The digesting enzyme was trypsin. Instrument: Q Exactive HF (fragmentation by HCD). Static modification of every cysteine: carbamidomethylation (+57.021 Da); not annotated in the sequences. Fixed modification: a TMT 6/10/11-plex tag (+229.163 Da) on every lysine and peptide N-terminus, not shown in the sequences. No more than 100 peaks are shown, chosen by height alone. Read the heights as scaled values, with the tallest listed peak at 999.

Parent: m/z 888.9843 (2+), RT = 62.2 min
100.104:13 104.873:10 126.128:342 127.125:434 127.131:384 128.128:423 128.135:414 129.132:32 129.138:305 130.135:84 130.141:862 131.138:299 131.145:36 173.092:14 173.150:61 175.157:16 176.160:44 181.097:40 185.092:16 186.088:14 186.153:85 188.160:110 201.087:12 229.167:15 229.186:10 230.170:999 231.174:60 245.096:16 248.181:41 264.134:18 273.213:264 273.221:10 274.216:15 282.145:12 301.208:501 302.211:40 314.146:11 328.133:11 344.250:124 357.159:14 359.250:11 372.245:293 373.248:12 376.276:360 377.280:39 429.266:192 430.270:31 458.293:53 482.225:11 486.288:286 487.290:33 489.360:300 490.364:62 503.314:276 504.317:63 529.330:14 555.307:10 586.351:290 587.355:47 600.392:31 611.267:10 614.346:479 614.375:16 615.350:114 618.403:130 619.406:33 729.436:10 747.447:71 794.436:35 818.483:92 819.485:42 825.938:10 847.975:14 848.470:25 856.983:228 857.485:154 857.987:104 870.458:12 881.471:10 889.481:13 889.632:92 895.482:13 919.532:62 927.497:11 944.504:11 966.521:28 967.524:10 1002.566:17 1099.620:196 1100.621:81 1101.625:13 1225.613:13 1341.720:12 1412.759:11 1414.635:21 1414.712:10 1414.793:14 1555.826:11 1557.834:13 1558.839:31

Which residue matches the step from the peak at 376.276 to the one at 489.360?
The match is leucine or isoleucine (L/I): gap 113.084, residue mass 113.084.

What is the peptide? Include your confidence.
AAGGQPM[+15.9949]TAEELK (0.99)

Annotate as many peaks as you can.
reporter (126.13) | reporter (127.13) | reporter (127.13) | reporter (128.13) | reporter (128.14) | reporter (129.13) | reporter (129.14) | reporter (130.14) | reporter (130.14) | reporter (131.14) | reporter (131.15) | internal-TA (173.09) | internal-GQ (186.09) | internal-AE (201.09) | whole tag (230.17) | whole tag isotope (231.17) | internal-PM[+15.9949] (245.10) | a1+ (273.21) | a1+ isotope (274.22) | b1+ (301.21) | b1+ isotope (302.21) | internal-AGGQ (314.15) | a2+ (344.25) | y1-NH3+ (359.25) | b2+ (372.25) | b2+ isotope (373.25) | y1+ (376.28) | y1+ isotope (377.28) | b3+ (429.27) | b3+ isotope (430.27) | a4+ (458.29) | b4+ (486.29) | b4+ isotope (487.29) | y2+ (489.36) | y2+ isotope (490.36) | a5+ (586.35) | a5+ isotope (587.36) | y3-H2O+ (600.39) | b5+ (614.35) | b5+ isotope (615.35) | y3+ (618.40) | y3+ isotope (619.41) | y4-H2O+ (729.44) | y4+ (747.45) | b7-CH4SO+ (794.44) | y5+ (818.48) | y5+ isotope (819.49) | precursor-CH4SO++ (856.98) | precursor-CH4SO++ isotope (857.49) | precursor-CH4SO++ 2nd isotope (857.99) | b8-CH4SO+ (895.48) | y6+ (919.53) | b9-CH4SO+ (966.52) | b9-CH4SO+ isotope (967.52) | y7-CH4SO+ (1002.57) | y8-CH4SO+ (1099.62) | y8-CH4SO+ isotope (1100.62) | y8-CH4SO+ 2nd isotope (1101.63) | y11-CH4SO+ (1341.72) | y12-CH4SO+ (1412.76)